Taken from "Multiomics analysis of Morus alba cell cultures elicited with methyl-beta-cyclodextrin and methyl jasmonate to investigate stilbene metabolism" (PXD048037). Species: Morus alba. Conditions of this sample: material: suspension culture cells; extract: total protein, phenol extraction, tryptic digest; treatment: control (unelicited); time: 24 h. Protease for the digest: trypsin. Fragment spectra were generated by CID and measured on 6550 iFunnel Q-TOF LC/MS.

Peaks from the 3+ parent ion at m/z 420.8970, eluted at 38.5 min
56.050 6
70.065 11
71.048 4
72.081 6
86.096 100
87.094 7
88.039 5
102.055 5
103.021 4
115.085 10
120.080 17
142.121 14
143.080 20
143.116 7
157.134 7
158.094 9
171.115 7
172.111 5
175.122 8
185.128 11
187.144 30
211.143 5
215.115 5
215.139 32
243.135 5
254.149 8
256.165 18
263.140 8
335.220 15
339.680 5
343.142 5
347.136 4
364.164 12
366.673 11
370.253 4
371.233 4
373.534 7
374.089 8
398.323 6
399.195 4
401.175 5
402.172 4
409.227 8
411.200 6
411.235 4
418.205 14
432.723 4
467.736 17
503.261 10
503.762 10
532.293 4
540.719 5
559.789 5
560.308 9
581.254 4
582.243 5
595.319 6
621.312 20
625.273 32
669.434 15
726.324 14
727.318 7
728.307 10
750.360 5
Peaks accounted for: y(1) +R at 175.122 | y(3) +PH at 409.227 | y(5) +PD at 621.312 | y(6) +E at 750.360 | y(8)++ +AL at 467.736 | y(9)++ +A at 503.261 | y(10)+++ +L at 373.534 | y(11)++ +A at 595.319 | b(2) +AA at 143.080 | b(3) +L at 256.165 | y(1)-NH3 at 158.094 | y(6)-H2O++ at 366.673 | a(2) at 115.085 | immonium P at 70.065 | immonium L/I at 86.096 | immonium D at 88.039 | immonium E at 102.055 | y(9)++ iso1 at 503.762
Best match: AALAALEPDPHR - 99%
Modifications: none
Formula: C55H89N17O17
Error: +5.5 ppm
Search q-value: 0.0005
Residues whose order the peaks leave open: A5-L6, P8-D9, P10-H11